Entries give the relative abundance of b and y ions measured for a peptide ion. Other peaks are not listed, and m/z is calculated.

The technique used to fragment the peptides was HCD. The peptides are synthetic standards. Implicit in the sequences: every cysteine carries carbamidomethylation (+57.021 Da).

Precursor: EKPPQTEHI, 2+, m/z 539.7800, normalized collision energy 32
132.102[30] (y1)
258.145[20] (b2)
269.161[90] (y2)
355.198[20] (b3)
362.685[110] (y6++)
411.211[859] (y7++)
474.233[20] (b8++)
475.259[30] (y8++)
499.251[30] (y4)
627.310[30] (y5)
724.362[270] (y6)
821.415[999] (y7)

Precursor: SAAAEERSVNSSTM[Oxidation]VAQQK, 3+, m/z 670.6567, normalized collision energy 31
147.113[210] (y1)
159.076[999] (b2)
230.114[579] (b3)
275.171[210] (y2)
411.213[158] (y7++)
474.267[315] (y4)
573.336[158] (y5)
720.371[210] (y6)
726.367[158] (y13++)
790.888[263] (y14++)
802.369[158] (b8)
821.419[315] (y7)
855.410[526] (y15++)
890.928[683] (y16++)
901.437[210] (b9)
908.451[158] (y8)
926.447[999] (y17++)
1015.480[210] (b10)

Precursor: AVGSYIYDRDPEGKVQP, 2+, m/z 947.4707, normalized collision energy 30
116.071[62] (y1)
171.113[87] (b2)
228.134[250] (b3)
244.129[100] (y2)
315.166[100] (b4)
478.230[62] (b5)
591.314[87] (b6)
754.409[137] (y7)
776.376[150] (b14++)
825.910[524] (b15++)
862.418[62] (y15++)
889.939[999] (b16++)
1025.505[175] (b9)
1140.532[549] (b10)
1303.628[87] (y11)
1423.649[100] (b13)
1551.744[125] (b14)
1650.812[137] (b15)

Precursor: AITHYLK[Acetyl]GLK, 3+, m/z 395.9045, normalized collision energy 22
147.113[20] (y1)
185.128[60] (b2)
317.218[30] (y3)
450.769[100] (y7++)
487.324[40] (y4)
501.293[999] (y8++)
557.835[190] (y9++)
600.408[30] (y5)
763.471[120] (y6)

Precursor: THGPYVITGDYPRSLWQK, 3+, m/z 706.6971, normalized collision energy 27
147.113[89] (y1)
239.114[932] (b2)
275.171[44] (y2)
296.135[222] (b3)
457.764[22] (y7++)
461.251[33] (y3)
539.296[233] (y8++)
556.251[22] (b5)
625.320[11] (y10++)
655.320[111] (b6)
661.367[11] (y5)
675.844[67] (y11++)
732.386[89] (y12++)
768.404[67] (b7)
781.920[67] (y13++)
829.420[55] (b15++)
863.452[33] (y14++)
911.978[255] (y15++)
914.521[78] (y7)
922.460[100] (b16++)
940.489[999] (y16++)
986.489[78] (b17++)
1041.500[78] (b10)
1077.584[78] (y8)
1192.611[22] (y9)
1204.563[22] (b11)
1249.632[78] (y10)
1350.680[122] (y11)
1463.764[55] (y12)
1562.833[11] (y13)

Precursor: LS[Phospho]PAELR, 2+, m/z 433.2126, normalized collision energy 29
175.119[130] (y1)
281.090[220] (b2)
288.203[360] (y2)
293.171[370] (y5++)
417.246[240] (y3)
488.283[759] (y4)
585.336[999] (y5)
752.334[40] (y6)

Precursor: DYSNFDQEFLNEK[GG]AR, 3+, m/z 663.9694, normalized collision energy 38
175.119[340] (y1)
246.156[310] (y2)
279.098[360] (b2)
366.130[80] (b3)
366.193[20] (y5++)
422.735[10] (y6++)
480.173[20] (b4)
488.294[460] (y3)
617.337[400] (y4)
731.379[999] (y5)
844.464[649] (y6)
856.405[20] (y13++)
991.532[569] (y7)
999.369[20] (b8)
1120.575[310] (y8)
1248.633[120] (y9)
1363.660[130] (y10)
1510.729[20] (y11)

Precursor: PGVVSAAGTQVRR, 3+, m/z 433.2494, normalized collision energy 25
155.081[200] (b2)
175.119[40] (y1)
254.150[170] (b3)
353.218[40] (b4)
358.712[10] (y6++)
394.230[30] (y7++)
429.749[100] (y8++)
473.265[500] (y9++)
522.799[659] (y10++)
572.333[320] (y11++)
600.844[999] (y12++)

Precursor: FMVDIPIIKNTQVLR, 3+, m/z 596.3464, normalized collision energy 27
175.119[20] (y1)
279.116[220] (b2)
378.185[20] (b3)
429.761[20] (y7++)
486.303[20] (y8++)
493.212[40] (b4)
591.372[639] (y10++)
606.296[20] (b5)
647.914[250] (y11++)
705.427[310] (y12++)
730.421[60] (y6)
754.962[999] (y13++)
816.432[10] (b7)
820.482[190] (y14++)
858.516[60] (y7)
971.600[40] (y8)
1084.684[20] (y9)
1181.736[60] (y10)

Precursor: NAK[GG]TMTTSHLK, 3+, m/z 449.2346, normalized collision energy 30
147.113[140] (y1)
186.087[180] (b2)
242.648[30] (y4++)
260.197[130] (y2)
265.140[30] (b4++)
293.171[120] (y5++)
343.695[120] (y6++)
381.184[20] (b6++)
397.256[140] (y3)
409.215[50] (y7++)
428.225[130] (b3)
459.739[90] (y8++)
484.288[360] (y4)
529.273[100] (b4)
580.808[240] (y9++)
585.336[679] (y5)
616.327[210] (y10++)
660.313[60] (b5)
686.383[999] (y6)
761.361[20] (b6)
817.424[250] (y7)
918.471[320] (y8)

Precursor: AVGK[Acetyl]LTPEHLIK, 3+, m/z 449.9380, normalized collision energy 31
147.113[160] (y1)
171.113[350] (b2)
187.144[80] (y3++)
228.134[999] (b3)
255.674[30] (y4++)
260.197[80] (y2)
368.721[290] (y6++)
373.281[60] (y3)
398.240[80] (b4)
419.245[60] (y7++)
510.340[200] (y4)
511.324[70] (b5)
560.840[30] (y9++)
589.351[80] (y10++)
639.382[80] (y5)
736.435[869] (y6)
837.483[480] (y7)
950.567[410] (y8)

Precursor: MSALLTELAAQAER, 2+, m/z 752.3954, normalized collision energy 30
175.119[100] (y1)
219.080[80] (b2)
290.117[430] (b3)
304.162[30] (y2)
375.199[250] (y3)
403.201[200] (b4)
503.257[120] (y4)
516.285[40] (b5)
574.294[290] (y5)
617.333[20] (b6)
645.331[380] (y6)
758.416[390] (y7)
887.458[430] (y8)
988.506[999] (y9)
1101.590[529] (y10)
1214.674[100] (y11)
1285.711[50] (y12)
1372.743[30] (y13)